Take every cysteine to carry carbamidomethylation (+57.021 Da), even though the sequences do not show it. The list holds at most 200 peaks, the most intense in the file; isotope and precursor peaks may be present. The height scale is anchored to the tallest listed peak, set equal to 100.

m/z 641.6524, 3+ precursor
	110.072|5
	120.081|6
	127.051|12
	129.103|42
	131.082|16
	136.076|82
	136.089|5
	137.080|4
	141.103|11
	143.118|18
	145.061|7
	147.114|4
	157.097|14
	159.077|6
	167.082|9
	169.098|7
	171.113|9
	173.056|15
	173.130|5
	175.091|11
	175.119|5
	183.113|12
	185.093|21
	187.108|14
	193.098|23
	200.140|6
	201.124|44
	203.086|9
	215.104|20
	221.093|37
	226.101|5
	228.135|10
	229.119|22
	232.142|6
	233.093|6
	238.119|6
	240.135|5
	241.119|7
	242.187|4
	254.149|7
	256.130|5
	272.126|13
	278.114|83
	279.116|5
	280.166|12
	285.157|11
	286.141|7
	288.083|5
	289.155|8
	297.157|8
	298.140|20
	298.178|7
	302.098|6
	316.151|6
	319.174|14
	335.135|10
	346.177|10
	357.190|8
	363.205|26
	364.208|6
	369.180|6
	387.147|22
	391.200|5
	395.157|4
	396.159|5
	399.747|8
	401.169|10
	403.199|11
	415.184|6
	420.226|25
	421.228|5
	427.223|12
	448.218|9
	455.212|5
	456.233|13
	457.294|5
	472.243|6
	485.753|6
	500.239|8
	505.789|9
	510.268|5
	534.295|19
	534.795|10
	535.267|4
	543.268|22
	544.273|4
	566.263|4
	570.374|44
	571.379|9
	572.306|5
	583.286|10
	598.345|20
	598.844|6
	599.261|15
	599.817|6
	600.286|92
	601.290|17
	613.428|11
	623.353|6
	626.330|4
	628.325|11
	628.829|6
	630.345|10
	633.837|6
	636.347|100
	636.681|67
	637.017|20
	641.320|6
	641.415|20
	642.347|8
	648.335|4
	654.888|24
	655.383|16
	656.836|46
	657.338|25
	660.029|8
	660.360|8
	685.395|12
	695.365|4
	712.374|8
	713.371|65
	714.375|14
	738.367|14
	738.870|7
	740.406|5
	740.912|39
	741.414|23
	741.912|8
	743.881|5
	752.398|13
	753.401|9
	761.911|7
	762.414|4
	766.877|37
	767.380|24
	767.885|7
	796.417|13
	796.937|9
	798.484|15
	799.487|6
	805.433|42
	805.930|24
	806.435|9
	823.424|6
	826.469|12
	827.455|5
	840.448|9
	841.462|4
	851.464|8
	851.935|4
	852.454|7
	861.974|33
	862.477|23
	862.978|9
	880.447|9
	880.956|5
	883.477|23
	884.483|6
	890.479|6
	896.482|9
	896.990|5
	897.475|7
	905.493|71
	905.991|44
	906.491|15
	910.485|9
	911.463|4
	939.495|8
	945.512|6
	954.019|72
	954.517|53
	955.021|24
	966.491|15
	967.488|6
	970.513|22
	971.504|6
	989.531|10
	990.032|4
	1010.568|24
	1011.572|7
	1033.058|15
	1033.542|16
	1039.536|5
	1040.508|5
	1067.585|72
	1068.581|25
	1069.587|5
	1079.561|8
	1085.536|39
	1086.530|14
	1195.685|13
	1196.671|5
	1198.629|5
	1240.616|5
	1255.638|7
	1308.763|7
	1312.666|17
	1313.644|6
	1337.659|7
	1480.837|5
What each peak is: 175.12 y1, 232.14 y2, 319.17 y3, 456.23 y4, 543.27 y5, 600.29 y6, 713.37 y7, 357.19 y7(2+), 883.48 y9, 970.51 y10, 485.75 y10(2+), 1085.54 y11, 1198.63 y12, 599.82 y12(2+), 1255.64 y13, 628.33 y13(2+), 1312.67 y14, 656.84 y14(2+), 738.37 y15(2+), 766.88 y16(2+), 823.42 y17(2+), 851.94 y18(2+), 880.45 y19(2+), 221.09 b2, 278.11 b3, 391.20 b4, 448.22 b5, 695.37 y7-18, 193.10 a2, 363.21 a4, 420.23 a5, 228.14 int(GGL), 285.16 int(GGLG), 286.14 int(GLS[Formyl]), 298.14 int(LS[Formyl]S-18), 316.15 int(LS[Formyl]S), 335.14 int(GYGG), 110.07 immonium H, 136.08 immonium Y, 137.08 immonium Y iso1, 279.12 b3 iso1, 364.21 a4 iso1, 421.23 a5 iso1, 544.27 y5 iso1, 601.29 y6 iso1, 628.83 y13(2+) iso1, 657.34 y14(2+) iso1, 714.38 y7 iso1, 738.87 y15(2+) iso1, 767.38 y16(2+) iso1, 767.89 y16(2+) iso2, 880.96 y19(2+) iso1, 884.48 y9 iso1
Match: YGGLGYGGLS[Formyl]SGLLGSHSGR
Confidence: strong, 85%
Other candidates: something unlisted [very weak, 15%]
Modified residues: formylation on S10 | Formula: C83H127N25O28 | Explained intensity: 33% | Bond coverage: 18 of 19 | Species: Pogona vitticeps | Precursor neutral mass: 1921.935 Da | Order not fixed by the main ion series: G12-L13

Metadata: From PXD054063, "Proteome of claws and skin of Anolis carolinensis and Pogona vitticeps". The study covers Anolis carolinensis and Pogona vitticeps. Recorded for this sample: material: back skin. Digestion: trypsin. Acquired on Orbitrap Exploris 480 with HCD.